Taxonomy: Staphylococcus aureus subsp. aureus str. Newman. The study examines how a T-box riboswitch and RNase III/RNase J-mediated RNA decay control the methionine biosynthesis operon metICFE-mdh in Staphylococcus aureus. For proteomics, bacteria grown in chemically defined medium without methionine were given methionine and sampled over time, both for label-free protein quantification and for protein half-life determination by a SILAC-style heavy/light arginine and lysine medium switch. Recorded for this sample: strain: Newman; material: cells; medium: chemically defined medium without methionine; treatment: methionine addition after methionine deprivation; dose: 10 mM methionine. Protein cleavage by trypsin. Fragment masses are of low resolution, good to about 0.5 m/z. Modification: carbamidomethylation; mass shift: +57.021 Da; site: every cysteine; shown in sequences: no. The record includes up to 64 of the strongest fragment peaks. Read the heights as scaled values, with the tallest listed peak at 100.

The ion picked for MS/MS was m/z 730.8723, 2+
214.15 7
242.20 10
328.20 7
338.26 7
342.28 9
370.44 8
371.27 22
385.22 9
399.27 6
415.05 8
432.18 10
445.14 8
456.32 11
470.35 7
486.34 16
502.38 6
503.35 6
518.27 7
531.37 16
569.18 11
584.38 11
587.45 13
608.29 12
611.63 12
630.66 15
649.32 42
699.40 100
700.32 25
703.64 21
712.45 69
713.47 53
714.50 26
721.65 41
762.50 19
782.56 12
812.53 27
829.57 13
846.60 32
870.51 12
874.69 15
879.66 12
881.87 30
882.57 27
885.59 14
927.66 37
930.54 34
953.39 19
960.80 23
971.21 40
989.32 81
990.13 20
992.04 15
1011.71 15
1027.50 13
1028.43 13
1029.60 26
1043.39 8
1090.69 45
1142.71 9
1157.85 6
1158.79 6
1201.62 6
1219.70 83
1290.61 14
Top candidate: GNFIVTEITEDSK[Label:13C(6)15N(2)]
Certainty: 99%
Mods: a heavy SILAC label on K13; Formula: C57[13C]6H101N13[15N]2O24; Monoisotopic mass: 1459.7286 Da; Intensity explained: 21%; Bond coverage: 7 of 12; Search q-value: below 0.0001; Taxon: Staphylococcus aureus; Neutral mass: 1459.730 Da; Order not fixed by the main ion series: G1-F3, E7-I8, E10-D11, S12-K13
Fragment annotation:
214.15 7 ?
242.20 10 y2
328.20 7 ?
338.26 7 ?
342.28 9 ?
370.44 8 ?
371.27 22 ?
385.22 9 ?
399.27 6 ?
415.05 8 ?
432.18 10 b4
445.14 8 ?
456.32 11 ?
470.35 7 ?
486.34 16 y4
502.38 6 ?
503.35 6 a5
518.27 7 ?
531.37 16 b5
569.18 11 ?
584.38 11 ?
587.45 13 y5
608.29 12 ?
611.63 12 ?
630.66 15 ?
649.32 42 ?
699.40 100 ?
700.32 25 ?
703.64 21 ?
712.45 69 ?
713.47 53 ?
714.50 26 ?
721.65 41 parent-H2O^2+
762.50 19 ?
782.56 12 ?
812.53 27 ?
829.57 13 y7
846.60 32 ?
870.51 12 ?
874.69 15 ?
879.66 12 ?
881.87 30 ?
882.57 27 ?
885.59 14 ?
927.66 37 ?
930.54 34 y8
953.39 19 ?
960.80 23 ?
971.21 40 ?
989.32 81 ?
990.13 20 ?
992.04 15 ?
1011.71 15 ?
1027.50 13 ?
1028.43 13 ?
1029.60 26 y9
1043.39 8 ?
1090.69 45 ?
1142.71 9 y10
1157.85 6 ?
1158.79 6 ?
1201.62 6 b11-H2O
1219.70 83 b11
1290.61 14 ?